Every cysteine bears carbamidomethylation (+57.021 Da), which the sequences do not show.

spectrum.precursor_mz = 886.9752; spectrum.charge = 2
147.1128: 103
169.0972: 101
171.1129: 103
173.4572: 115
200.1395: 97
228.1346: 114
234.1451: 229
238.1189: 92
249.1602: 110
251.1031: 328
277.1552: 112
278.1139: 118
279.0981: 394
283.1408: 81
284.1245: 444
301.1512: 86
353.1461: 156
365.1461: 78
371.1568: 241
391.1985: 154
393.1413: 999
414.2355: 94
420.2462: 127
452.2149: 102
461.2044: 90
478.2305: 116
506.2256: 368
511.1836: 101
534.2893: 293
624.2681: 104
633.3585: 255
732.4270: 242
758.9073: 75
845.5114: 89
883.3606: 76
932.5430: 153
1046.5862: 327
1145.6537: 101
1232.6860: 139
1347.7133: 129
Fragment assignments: 147.1128 [y1], 171.1129 [b2], 234.1451 [y2], 283.1408 [internal SVN-18], 284.1245 [internal PAD], 301.1512 [internal SVN], 371.1568 [internal SPAD], 414.2355 [internal VNSI], 420.2462 [y4], 534.2893 [y5], 633.3585 [y6], 732.4270 [y7], 845.5114 [y8], 932.5430 [y9], 1046.5862 [y10], 1145.6537 [y11], 1232.6860 [y12], 1347.7133 [y13]
Assignment: IGSPADSVNSIVVNSVSK
Confidence in the match: 99%
Modifications: none | Error: +2.4 ppm | Share of listed intensity explained: 45% | Cleavages seen: 13 of 17 | Source protein: Peptidase S8/S53 domain-containing protein (HMPREF0397_1983, D5RFJ8) | Location: 416-433 | Neutral mass: 1771.936 Da

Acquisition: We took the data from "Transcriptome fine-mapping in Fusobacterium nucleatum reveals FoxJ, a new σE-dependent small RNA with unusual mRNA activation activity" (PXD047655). The sample under study is from Fusobacterium nucleatum subsp. nucleatum ATCC 23726. Sample details: strain: ATCC 23726; material: cells; genome: NZ_CP028109.1. enzyme=trypsin. Acquisition details: instrument Orbitrap Fusion, fragmentation HCD.